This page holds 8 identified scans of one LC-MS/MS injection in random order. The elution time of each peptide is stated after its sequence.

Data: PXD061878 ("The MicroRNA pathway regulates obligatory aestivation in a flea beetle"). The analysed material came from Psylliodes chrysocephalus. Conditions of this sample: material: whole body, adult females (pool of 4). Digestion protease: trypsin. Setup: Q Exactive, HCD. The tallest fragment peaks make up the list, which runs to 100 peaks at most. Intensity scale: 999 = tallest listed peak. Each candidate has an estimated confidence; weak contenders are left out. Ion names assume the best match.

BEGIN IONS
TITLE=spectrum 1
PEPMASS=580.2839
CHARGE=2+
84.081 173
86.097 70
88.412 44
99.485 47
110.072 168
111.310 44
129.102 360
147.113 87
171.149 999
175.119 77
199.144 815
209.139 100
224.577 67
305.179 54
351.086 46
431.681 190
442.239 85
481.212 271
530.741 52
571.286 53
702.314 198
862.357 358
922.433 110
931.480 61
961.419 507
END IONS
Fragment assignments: 84.081 -> imm. K-NH3 | 110.072 -> imm. H | 129.102 -> y1-H2O | 147.113 -> y1 | 171.149 -> a2 | 199.144 -> b2 | 305.179 -> y3 | 431.681 -> y7(2+) | 442.239 -> y4 | 481.212 -> y8(2+) | 530.741 -> y9(2+) | 571.286 -> y5 | 702.314 -> y6 | 862.357 -> y7 | 961.419 -> y8
Candidates, best first:
  VVVC(cam)MEHSAK	0.99
Recorded at 15.9 min

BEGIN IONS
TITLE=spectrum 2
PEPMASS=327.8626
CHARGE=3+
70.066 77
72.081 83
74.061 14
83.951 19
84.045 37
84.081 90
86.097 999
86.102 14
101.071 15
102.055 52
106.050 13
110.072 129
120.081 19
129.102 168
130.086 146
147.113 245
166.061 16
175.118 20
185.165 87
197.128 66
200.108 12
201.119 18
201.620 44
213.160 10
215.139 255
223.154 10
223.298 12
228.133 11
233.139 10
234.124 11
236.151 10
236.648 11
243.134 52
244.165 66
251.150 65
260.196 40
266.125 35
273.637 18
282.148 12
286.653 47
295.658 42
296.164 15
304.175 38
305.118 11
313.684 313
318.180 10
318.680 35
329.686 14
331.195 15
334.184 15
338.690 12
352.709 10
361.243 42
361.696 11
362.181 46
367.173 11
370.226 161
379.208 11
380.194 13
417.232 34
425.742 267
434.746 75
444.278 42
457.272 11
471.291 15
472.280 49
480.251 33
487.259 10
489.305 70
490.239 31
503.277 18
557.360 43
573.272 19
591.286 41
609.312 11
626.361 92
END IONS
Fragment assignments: 74.061 -> y1(2+) | 84.045 -> imm. E-H2O | 84.081 -> imm. K-NH3 | 86.097 -> imm. L/I | 101.071 -> imm. Q | 102.055 -> imm. E | 110.072 -> imm. H | 129.102 -> y1-H2O | 130.086 -> y1-NH3 | 147.113 -> y1 | 215.139 -> a2 | 223.154 -> int LH-CO | 236.151 -> y4-H2O(2+) | 243.134 -> b2 | 251.150 -> int LH | 260.196 -> y2 | 266.125 -> int HQ | 313.684 -> y5(2+) | 361.243 -> y3 | 361.696 -> b6(2+) | 362.181 -> int ELH-H2O | 367.173 -> int HQT | 370.226 -> y6(2+) | 379.208 -> int LHQ | 380.194 -> int ELH | 425.742 -> y7-H2O(2+) | 434.746 -> y7(2+) | 471.291 -> y4-H2O | 472.280 -> y4-NH3 | 489.305 -> y4 | 626.361 -> y5
Candidates, best first:
  LELHQTIK	0.99
Recorded at 18.1 min

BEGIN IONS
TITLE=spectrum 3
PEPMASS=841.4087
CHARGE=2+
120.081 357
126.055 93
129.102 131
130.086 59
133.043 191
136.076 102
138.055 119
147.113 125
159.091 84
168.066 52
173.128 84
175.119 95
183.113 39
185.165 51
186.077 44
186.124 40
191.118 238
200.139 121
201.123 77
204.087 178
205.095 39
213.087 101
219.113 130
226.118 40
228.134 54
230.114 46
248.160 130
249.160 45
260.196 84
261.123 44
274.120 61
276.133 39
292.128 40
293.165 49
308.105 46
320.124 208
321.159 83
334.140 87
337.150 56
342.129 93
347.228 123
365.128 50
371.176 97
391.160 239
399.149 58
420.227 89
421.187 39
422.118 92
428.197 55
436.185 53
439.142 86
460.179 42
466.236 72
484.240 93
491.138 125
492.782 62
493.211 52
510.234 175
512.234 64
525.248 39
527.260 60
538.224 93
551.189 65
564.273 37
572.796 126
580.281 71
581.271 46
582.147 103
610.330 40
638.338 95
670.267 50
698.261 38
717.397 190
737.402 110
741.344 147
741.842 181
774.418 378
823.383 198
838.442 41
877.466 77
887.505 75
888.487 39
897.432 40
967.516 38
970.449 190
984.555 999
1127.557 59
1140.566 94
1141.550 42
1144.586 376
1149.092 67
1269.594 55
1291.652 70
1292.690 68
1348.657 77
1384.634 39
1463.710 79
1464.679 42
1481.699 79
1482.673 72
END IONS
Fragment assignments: 120.081 -> imm. F | 129.102 -> y1-H2O | 130.086 -> y1-NH3 | 133.043 -> imm. C(cam) | 147.113 -> y1 | 173.128 -> int VT-CO | 183.113 -> int VT-H2O | 191.118 -> a2 | 201.123 -> int VT | 205.095 -> int GF | 219.113 -> b2 | 248.160 -> y2 | 274.120 -> int C(cam)I | 308.105 -> int FC(cam) | 320.124 -> int FDG | 334.140 -> b3 | 347.228 -> y3 | 365.128 -> int GFC(cam) | 371.176 -> int C(cam)PL | 391.160 -> b4 | 428.197 -> int C(cam)PLG | 492.782 -> y9(2+) | 510.234 -> a5 | 525.248 -> int PLGPC(cam) | 538.224 -> b5 | 572.796 -> y10(2+) | 670.267 -> a6 | 698.261 -> b6 | 717.397 -> y6 | 774.418 -> y7 | 887.505 -> y8 | 984.555 -> y9 | 1127.557 -> y10-NH3 | 1144.586 -> y10 | 1291.652 -> y11 | 1463.710 -> y13
Candidates, best first:
  AFDGFC(cam)PLGPC(cam)IVTK	0.99
Recorded at 63.1 min

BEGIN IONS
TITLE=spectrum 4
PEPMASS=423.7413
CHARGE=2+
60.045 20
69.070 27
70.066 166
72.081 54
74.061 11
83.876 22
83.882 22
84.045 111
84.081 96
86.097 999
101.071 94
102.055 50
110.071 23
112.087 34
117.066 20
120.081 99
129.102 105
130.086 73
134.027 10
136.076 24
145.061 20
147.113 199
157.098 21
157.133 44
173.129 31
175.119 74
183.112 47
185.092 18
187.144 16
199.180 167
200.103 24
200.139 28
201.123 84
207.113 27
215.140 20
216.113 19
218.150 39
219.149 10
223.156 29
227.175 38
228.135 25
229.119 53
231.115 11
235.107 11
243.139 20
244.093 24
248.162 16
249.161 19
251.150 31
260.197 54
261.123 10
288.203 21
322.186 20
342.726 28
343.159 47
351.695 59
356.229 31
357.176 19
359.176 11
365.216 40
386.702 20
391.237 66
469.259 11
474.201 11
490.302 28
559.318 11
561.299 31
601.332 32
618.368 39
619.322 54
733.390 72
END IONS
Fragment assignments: 72.081 -> imm. V | 84.045 -> imm. Q-NH3 | 84.081 -> imm. K-NH3 | 86.097 -> imm. L/I | 101.071 -> imm. Q | 129.102 -> y1-H2O | 130.086 -> y1-NH3 | 147.113 -> y1 | 200.139 -> int QV-CO | 201.123 -> a2 | 228.135 -> int QV | 229.119 -> b2 | 231.115 -> int VM | 244.093 -> int DQ | 260.197 -> y2 | 343.159 -> int DQV | 357.176 -> b3 | 359.176 -> int QVM | 391.237 -> y3 | 474.201 -> int DQVM | 490.302 -> y4 | 601.332 -> y5-NH3 | 618.368 -> y5 | 733.390 -> y6
Candidates, best first:
  IDQVMIK	0.99
Recorded at 23.6 min

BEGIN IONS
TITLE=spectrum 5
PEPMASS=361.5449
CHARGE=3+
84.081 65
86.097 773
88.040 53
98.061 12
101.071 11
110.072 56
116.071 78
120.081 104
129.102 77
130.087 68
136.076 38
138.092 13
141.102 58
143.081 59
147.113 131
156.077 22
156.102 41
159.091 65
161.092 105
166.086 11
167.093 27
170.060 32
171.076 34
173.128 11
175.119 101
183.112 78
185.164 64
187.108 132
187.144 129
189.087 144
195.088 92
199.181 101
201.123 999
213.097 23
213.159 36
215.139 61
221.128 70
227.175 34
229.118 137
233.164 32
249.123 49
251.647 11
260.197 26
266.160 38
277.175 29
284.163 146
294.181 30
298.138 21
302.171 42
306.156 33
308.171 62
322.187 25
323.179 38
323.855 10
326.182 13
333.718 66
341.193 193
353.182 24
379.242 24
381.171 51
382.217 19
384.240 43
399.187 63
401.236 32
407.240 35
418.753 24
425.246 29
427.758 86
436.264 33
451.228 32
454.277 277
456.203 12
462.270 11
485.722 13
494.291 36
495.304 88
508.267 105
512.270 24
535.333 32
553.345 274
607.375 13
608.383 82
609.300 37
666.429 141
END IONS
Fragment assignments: 84.081 -> imm. K-NH3 | 86.097 -> imm. L/I | 88.040 -> a1 | 110.072 -> imm. H | 129.102 -> y1-H2O | 130.087 -> y1-NH3 | 147.113 -> y1 | 161.092 -> int ST-CO | 167.093 -> int GH-CO | 171.076 -> int ST-H2O | 185.164 -> int IV-CO | 187.144 -> int TI-CO | 189.087 -> int ST | 195.088 -> int GH | 201.123 -> a2 | 213.159 -> int IV | 215.139 -> int TI | 229.118 -> b2 | 266.160 -> y2-H2O | 277.175 -> y5(2+) | 284.163 -> int LST-H2O | 298.138 -> b3-H2O | 302.171 -> int LST | 308.171 -> int LGH | 333.718 -> y6(2+) | 341.193 -> y3 | 384.240 -> y7(2+) | 399.187 -> b4-H2O | 401.236 -> int STIV | 407.240 -> int VLGH | 418.753 -> y8-H2O(2+) | 427.758 -> y8(2+) | 436.264 -> y4-H2O | 454.277 -> y4 | 512.270 -> b5-H2O | 553.345 -> y5 | 666.429 -> y6
Candidates, best first:
  DLSTIVLGHK	0.99
Recorded at 38.2 min

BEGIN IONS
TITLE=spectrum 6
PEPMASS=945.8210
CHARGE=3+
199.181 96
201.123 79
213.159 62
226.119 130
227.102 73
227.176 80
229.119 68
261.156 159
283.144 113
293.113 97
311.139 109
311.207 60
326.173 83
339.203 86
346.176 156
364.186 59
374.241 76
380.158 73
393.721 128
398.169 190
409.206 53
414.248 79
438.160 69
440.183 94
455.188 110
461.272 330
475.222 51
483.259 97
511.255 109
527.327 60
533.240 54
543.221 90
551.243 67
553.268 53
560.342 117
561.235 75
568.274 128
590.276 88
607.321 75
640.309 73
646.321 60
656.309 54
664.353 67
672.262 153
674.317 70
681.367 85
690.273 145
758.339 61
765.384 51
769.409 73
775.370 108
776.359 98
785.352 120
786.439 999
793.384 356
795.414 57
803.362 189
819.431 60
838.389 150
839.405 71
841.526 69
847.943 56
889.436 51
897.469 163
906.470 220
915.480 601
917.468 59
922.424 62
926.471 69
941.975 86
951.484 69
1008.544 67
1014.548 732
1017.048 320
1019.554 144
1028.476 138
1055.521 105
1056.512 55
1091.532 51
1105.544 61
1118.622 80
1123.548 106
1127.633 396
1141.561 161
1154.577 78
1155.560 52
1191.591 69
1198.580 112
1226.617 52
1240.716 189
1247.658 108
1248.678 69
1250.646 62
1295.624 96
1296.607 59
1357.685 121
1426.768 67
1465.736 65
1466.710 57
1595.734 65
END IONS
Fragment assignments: 199.181 -> int LL-CO | 201.123 -> b2 | 213.159 -> int LV | 226.119 -> int PGA | 227.102 -> int EP | 227.176 -> int LL | 229.119 -> int VE | 261.156 -> y2 | 283.144 -> int YF-CO | 293.113 -> int YE | 311.139 -> int YF | 326.173 -> int VEP | 339.203 -> int PGAL | 346.176 -> b3-H2O | 364.186 -> b3 | 374.241 -> y3 | 393.721 -> y7(2+) | 398.169 -> int SYF | 440.183 -> int FYE | 461.272 -> y4 | 483.259 -> a4 | 511.255 -> b4 | 560.342 -> y5 | 561.235 -> int SYFY | 646.321 -> a5 | 656.309 -> b5-H2O | 674.317 -> b5 | 769.409 -> y7-NH3 | 775.370 -> a6 | 785.352 -> b6-H2O | 786.439 -> y7 | 803.362 -> b6 | 819.431 -> y15(2+) | 847.943 -> y16(2+) | 897.469 -> y8-H2O | 915.480 -> y8 | 1008.544 -> y20-NH3(2+) | 1014.548 -> y9 | 1017.048 -> y20(2+) | 1028.476 -> b9 | 1123.548 -> b10-H2O | 1127.633 -> y10 | 1141.561 -> b10 | 1154.577 -> y22-NH3(2+) | 1198.580 -> b11 | 1240.716 -> y11 | 1295.624 -> b12 | 1426.768 -> y13 | 1466.710 -> b14 | 1595.734 -> b15
Candidates, best first:
  ISYFYEPGALGPNGELLVEPEVSLNK	0.99
Recorded at 78.1 min

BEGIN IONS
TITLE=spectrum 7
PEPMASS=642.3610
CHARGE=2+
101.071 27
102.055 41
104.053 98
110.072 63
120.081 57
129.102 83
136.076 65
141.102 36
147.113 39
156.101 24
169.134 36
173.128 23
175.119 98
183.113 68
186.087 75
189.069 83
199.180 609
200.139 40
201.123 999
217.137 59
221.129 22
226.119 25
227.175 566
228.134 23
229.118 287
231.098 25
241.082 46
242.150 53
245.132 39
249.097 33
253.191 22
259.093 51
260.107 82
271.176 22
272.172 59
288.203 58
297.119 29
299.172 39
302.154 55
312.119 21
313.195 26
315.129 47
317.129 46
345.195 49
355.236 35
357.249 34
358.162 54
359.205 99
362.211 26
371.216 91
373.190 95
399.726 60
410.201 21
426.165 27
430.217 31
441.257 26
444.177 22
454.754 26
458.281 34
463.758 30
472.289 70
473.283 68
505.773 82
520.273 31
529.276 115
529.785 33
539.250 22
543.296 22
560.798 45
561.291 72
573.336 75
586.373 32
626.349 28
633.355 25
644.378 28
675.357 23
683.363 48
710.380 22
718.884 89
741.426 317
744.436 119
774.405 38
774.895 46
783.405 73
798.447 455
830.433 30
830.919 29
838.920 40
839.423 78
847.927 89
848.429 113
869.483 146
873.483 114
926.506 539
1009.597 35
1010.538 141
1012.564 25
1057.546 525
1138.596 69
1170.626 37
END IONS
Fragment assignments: 104.053 -> imm. M | 173.128 -> int IS-CO | 175.119 -> y1 | 183.113 -> int IS-H2O | 186.087 -> int GAG | 189.069 -> int MG | 199.180 -> a2 | 201.123 -> int IS | 217.137 -> int LM-CO | 226.119 -> int AGP | 227.175 -> b2 | 245.132 -> int LM | 260.107 -> int MGA | 272.172 -> y2 | 302.154 -> int LMG | 317.129 -> int MGAG | 359.205 -> y3 | 362.211 -> y7-H2O(2+) | 371.216 -> y7(2+) | 373.190 -> int LMGA | 399.726 -> y8(2+) | 454.754 -> y10-H2O(2+) | 463.758 -> y10(2+) | 472.289 -> y4 | 520.273 -> y11-H2O(2+) | 529.276 -> y11(2+) | 543.296 -> b6 | 573.336 -> y5 | 633.355 -> precursor-H2O(2+) | 644.378 -> y6 | 741.426 -> y7 | 798.447 -> y8 | 869.483 -> y9 | 926.506 -> y10 | 1057.546 -> y11 | 1170.626 -> y12
Candidates, best first:
  ILMGAGPATISPR	0.99
Apparently also in the isolation window: DLEEANIQHEGTLANLR, 3+, precursor 641.66. Ions: 229.118 -> b2 | 288.203 -> y2 | 358.162 -> b3 | 473.283 -> y4 | 744.436 -> y7 | 873.483 -> y8 | 1010.538 -> y9 | 1138.596 -> y10
Recorded at 39.3 min

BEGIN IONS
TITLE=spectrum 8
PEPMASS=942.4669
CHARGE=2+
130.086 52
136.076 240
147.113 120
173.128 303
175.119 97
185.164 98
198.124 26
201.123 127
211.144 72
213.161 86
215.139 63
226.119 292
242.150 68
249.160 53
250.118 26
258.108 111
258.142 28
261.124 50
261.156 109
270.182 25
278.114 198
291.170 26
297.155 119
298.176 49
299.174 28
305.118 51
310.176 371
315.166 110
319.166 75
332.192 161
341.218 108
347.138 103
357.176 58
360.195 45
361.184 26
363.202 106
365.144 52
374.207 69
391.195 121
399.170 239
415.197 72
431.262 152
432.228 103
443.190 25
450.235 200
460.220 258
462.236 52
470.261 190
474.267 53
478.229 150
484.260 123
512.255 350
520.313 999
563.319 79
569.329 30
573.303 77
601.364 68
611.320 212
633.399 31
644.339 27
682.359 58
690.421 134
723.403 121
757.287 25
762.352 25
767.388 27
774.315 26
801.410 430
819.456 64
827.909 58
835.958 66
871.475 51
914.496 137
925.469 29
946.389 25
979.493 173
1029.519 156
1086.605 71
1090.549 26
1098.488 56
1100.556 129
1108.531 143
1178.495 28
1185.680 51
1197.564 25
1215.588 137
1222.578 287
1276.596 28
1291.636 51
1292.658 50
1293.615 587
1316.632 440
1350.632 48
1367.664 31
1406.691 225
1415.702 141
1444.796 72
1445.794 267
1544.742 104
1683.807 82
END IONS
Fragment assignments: 130.086 -> y1-NH3 | 136.076 -> imm. Y | 147.113 -> y1 | 173.128 -> a2 | 201.123 -> b2 | 258.142 -> b3 | 278.114 -> int GGY | 297.155 -> b4-H2O | 299.174 -> int IAN | 310.176 -> y2 | 315.166 -> b4 | 374.207 -> int PIY | 391.195 -> int IGGY | 450.235 -> a5 | 460.220 -> b5-H2O | 462.236 -> int YIAN | 478.229 -> b5 | 520.313 -> y4 | 573.303 -> b6-H2O | 633.399 -> y5 | 644.339 -> b7-H2O | 690.421 -> y6 | 819.456 -> y7 | 979.493 -> y8 | 1108.531 -> y9 | 1222.578 -> y10 | 1276.596 -> y11-NH3 | 1293.615 -> y11 | 1406.691 -> y12 | 1683.807 -> y15
Candidates, best first:
  SIGGYIANEC(cam)EGLPIYK	0.99
Apparently also in the isolation window: VLQEVTDADIPTELADR, 2+, precursor 942.98. Ions: 175.119 -> y1 | 213.161 -> b2 | 341.218 -> b3 | 361.184 -> y3 | 470.261 -> b4 | 474.267 -> y4 | 569.329 -> b5 | 801.410 -> y7 | 914.496 -> y8 | 1029.519 -> y9 | 1100.556 -> y10 | 1215.588 -> y11 | 1316.632 -> y12 | 1415.702 -> y13 | 1544.742 -> y14
Recorded at 54.8 min